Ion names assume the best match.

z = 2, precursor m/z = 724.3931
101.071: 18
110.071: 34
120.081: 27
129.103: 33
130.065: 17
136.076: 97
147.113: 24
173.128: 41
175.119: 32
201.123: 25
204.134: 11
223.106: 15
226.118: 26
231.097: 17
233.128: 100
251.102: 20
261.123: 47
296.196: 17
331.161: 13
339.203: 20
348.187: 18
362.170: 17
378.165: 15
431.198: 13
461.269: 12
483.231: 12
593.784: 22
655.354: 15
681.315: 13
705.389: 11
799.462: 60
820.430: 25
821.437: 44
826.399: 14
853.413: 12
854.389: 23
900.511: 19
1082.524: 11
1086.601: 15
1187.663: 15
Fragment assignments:
101.071  imm(Q)
129.103  y1-H2O
136.076  imm(Y)
147.113  y1
173.128  internal VT-CO
201.123  internal VT
226.118  internal PQ
233.128  a2
261.123  b2
331.161  y3-NH3
339.203  internal PQI
348.187  y3
362.170  b3
431.198  b4-H2O
461.269  y4
799.462  y7
900.511  y8
1086.601  y10
1187.663  y11
Best match: PYTSVTPQIINSK
Confidence in the match: 0.99
Also possible: none
Elemental formula: C65H106N16O21
Calculated mass: 1446.7718 Da
Precursor mass error: -0.1 ppm
Backbone bonds with an ion: 7 of 12
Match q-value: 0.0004
Termini: one end was not made by the enzyme
Order taken from the database: P1-Y2, S4-V5, P7-I9, N11-S12

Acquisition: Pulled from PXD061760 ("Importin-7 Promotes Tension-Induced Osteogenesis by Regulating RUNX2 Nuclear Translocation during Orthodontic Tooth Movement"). The sample was taken from Rattus norvegicus. Sample conditions: material: bone marrow mesenchymal stem cells (lysate); pull-down: IgG control; extract: immunoprecipitate. Protease for the digest: trypsin. Measurements were performed with Q Exactive as the instrument. These are deconvoluted peaks, so an ion of higher charge, the precursor included, can appear at its 1+ m/z.